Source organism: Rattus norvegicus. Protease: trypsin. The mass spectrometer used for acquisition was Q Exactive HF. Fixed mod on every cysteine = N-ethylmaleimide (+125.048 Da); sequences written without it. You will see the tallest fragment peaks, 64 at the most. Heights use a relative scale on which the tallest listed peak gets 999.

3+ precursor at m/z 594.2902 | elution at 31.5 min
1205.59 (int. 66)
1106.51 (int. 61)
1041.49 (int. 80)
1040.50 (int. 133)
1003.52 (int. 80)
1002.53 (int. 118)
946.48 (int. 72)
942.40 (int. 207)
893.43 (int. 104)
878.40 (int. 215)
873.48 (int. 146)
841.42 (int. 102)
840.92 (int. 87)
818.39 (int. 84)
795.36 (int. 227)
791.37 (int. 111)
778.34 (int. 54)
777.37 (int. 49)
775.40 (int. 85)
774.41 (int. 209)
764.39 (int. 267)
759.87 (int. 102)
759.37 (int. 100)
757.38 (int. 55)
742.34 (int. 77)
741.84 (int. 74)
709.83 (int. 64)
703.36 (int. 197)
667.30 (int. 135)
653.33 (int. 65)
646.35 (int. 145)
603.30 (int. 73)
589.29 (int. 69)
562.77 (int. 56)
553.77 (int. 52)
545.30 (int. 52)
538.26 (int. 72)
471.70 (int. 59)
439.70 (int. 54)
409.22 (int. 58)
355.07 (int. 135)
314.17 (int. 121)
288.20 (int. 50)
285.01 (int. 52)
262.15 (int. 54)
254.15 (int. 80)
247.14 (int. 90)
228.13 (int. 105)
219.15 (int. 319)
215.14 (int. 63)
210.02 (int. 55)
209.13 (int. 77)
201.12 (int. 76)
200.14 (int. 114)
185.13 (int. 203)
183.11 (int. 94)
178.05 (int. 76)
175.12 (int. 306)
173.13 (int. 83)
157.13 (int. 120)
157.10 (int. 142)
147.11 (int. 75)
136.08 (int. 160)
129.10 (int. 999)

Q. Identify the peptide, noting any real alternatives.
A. AKVAM(+15.99)SHFEPSEYIR (probable, 90%)

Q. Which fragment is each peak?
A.
136.08	imm Y
175.12	y1
183.11	b2-NH3
200.14	b2
288.20	y2
589.29	y9^2+
709.83	y12-CH4SO^2+
741.84	y12^2+
742.34	y12^2+ isotope
759.37	y13-CH4SO^2+
759.87	y13-CH4SO^2+ isotope
764.39	y6
791.37	y13^2+
795.36	b14-NH3^2+
893.43	y7
1040.50	y8
Apparently also in the isolation window: LAEVQTQELR [z=2] - b2 185.13, b3 314.17, y4 545.30, y5 646.35, y6 774.41, y7 873.48